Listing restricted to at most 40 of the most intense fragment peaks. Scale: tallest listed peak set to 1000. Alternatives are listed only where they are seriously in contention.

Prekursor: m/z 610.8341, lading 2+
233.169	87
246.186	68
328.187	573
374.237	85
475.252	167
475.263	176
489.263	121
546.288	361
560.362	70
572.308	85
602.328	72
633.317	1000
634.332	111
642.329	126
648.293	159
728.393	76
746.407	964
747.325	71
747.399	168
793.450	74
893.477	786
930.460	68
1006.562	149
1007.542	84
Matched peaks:
  246.19 y2
  328.19 b3
  374.24 y3
  475.25 b4
  489.26 y4
  546.29 y5
  633.32 y6
  728.39 y7-H2O
  746.41 y7
  893.48 y8
  1006.56 y9
What it could be:
#1 DVLFLSGDQVK: 99%
PTMs: none | Theoretical neutral mass: 1219.6449 Da | Precursor error: +7.2 ppm | Intensity explained: 76% | Cleavages seen: 8 of 10 | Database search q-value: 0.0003 | Measured neutral mass: 1219.654 Da

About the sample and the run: The proteins were cleaved with trypsin. Which instrument? timsTOF HT.